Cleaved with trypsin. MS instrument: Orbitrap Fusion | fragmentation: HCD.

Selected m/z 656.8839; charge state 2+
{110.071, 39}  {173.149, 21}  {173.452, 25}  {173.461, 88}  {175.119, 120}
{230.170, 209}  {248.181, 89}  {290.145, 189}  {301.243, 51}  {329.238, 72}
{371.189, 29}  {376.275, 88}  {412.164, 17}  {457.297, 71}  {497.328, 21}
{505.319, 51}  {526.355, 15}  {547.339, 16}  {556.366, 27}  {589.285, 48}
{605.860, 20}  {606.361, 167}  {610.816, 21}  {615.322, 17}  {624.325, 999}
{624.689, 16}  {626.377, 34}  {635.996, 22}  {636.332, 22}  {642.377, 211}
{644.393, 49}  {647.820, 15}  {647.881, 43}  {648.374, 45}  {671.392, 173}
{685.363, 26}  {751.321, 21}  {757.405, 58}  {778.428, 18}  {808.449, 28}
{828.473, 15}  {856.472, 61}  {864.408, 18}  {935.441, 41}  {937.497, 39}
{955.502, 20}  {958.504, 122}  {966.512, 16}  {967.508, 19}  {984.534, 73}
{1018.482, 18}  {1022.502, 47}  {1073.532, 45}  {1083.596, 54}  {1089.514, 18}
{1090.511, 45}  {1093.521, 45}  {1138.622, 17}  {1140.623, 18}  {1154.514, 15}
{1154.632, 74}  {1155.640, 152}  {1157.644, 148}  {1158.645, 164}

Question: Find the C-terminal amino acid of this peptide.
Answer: Lysine, K.

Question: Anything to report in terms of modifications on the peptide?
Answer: Yes, modified as follows: a TMT 6/10/11-plex tag on the N-terminus, deamidation on N4 and a TMT 6/10/11-plex tag on K7.

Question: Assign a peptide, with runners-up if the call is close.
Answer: [TMT6plex]-VQVN[Deamidated]HEK[TMT6plex]
Probability correct: 0.99
Next best: n/a

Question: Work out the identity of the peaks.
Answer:
imm. H	110.071
intact tag	230.170
a1	301.243
b1	329.238
y1	376.275
b2	457.297
y2	505.319
b3	556.366
y3	642.377
parent-H2O++	647.881
parent-NH3++	648.374
b4	671.392
y4	757.405
b5	808.449
y5	856.472
b6	937.497
y6-H2O	966.512
y6-NH3	967.508
y6	984.534

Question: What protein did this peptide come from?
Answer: Hexokinase-1 (HK1, P19367), residues 95 to 101.